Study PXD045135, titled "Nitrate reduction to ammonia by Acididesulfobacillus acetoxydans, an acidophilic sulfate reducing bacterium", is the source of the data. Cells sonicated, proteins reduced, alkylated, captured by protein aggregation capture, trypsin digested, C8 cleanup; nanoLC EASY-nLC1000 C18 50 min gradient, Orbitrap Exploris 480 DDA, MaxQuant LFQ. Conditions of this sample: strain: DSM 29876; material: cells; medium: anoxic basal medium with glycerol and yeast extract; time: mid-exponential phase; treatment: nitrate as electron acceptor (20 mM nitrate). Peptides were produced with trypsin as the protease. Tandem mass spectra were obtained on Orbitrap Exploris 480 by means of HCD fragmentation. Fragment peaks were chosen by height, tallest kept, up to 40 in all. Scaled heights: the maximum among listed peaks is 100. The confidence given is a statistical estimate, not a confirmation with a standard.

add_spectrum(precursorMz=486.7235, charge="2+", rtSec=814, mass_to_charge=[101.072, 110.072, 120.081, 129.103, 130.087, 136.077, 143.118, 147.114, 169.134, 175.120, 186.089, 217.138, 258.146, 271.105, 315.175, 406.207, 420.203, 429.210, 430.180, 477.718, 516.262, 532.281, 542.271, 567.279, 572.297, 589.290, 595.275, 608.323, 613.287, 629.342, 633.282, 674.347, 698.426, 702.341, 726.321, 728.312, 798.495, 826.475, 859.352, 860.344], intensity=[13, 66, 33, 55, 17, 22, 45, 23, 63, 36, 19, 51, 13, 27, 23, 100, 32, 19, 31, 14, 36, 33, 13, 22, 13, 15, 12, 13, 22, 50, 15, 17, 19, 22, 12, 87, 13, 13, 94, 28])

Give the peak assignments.
m/z 271.11: y2 +HD
m/z 613.29: y4 +RW
m/z 728.31: y5 +D
m/z 859.35: y6 +M
m/z 430.18: y6^2+
m/z 516.26: b4
m/z 702.34: b5 +W
m/z 420.20: b6^2+ +H
m/z 595.28: y4-H2O
m/z 217.14: a2
m/z 674.35: a5
m/z 477.72: parent-H2O^2+
m/z 110.07: immonium H

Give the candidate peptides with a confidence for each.
* LMDRWHD (99%)

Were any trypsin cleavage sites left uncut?
It contains 1, located after R4.